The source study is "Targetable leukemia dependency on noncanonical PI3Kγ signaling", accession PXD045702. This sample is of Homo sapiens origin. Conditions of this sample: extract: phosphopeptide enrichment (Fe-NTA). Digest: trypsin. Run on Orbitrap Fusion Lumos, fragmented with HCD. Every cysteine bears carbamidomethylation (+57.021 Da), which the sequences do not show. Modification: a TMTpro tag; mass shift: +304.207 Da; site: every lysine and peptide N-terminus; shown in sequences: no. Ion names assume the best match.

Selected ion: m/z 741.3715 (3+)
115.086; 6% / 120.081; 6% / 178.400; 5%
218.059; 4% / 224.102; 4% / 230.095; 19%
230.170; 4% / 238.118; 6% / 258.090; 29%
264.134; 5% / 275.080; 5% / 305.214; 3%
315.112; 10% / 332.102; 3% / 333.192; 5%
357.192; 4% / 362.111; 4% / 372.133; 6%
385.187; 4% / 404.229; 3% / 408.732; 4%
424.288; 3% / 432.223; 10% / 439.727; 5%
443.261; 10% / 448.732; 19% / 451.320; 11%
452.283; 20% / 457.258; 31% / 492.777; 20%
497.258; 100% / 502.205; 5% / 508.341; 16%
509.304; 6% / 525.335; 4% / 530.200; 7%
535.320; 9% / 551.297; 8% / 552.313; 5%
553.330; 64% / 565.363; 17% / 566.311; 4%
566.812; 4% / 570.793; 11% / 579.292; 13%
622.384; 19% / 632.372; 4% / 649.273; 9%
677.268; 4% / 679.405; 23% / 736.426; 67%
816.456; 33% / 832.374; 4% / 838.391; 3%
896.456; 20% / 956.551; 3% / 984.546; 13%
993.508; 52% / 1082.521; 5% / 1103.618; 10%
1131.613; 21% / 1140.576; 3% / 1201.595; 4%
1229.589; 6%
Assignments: y8^2 497.258; y6 736.426; b2 553.330; y8 993.508; b5-H3PO4 816.456; PC internal 258.090; y5 679.405; b8-H3PO4 1131.613; y7 896.456; b1 452.283; PC-CO internal 230.095; y4 622.384; y7^2 448.732; y3 565.363; y2 508.341; b7-H3PO4 984.546; y9^2 570.793; y1 451.320; PCG internal 315.112; b2-H2O 535.320; PPS[Phospho]PA internal 530.200; b8 1229.589; PCGG internal 372.133; imm. F 120.081; b7 1082.521; CGG internal 275.080; PPS[Phospho]PAF internal 677.268; CG internal 218.059; PPS[Phospho] internal 362.111; a8 1201.595; a2 525.335; b3-H2O 632.372; a1 424.288; intact tag 305.214; CGGG internal 332.102; y9 1140.576
Suggested sequence: FTPPS[Phospho]PAFPCGGGGGK, probability 0.99
Elemental formula: C85[13C]14H151N20[15N]4O29PS | Mass error: +1.7 ppm | Matched intensity: 77% | Backbone bonds with an ion: 11 of 15 | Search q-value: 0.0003 | Protein: Runt-related transcription factor 3 (RUNX3, Q13761) | Species: Homo sapiens | Neutral mass: 2221.093 Da | Stretches of unproven order: P3-A7